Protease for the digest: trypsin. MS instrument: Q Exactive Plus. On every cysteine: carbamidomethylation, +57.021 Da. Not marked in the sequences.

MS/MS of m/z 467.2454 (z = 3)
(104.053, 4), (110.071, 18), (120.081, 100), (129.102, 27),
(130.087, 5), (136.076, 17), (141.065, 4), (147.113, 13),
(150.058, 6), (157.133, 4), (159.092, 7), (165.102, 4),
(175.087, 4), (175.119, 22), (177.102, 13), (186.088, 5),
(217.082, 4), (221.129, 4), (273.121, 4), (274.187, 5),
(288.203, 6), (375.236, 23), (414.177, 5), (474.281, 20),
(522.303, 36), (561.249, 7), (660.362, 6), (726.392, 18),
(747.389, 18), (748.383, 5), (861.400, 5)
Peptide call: TKTDDIGFFTVR (0.99)
Modified residues: none
Theoretical neutral mass: 1398.7143 Da
Matched intensity: 53%
Backbone bonds with an ion: 6 of 11
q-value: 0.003
From protein: Fructose-bisphosphate aldolase 2 (ALDO2, P49577)
Position in protein: 251-262
Protein's organism: Plasmodium berghei
Precursor neutral mass: 1398.714 Da
Stretches of unproven order: T1-D5, G7-F8
Fragment assignments:
y1: 175.119
y2: 274.187
y3: 375.236
y4: 522.303
y6: 726.392
b5: 561.249
b8-NH3: 861.400
internal-TD: 217.082
imm F: 120.081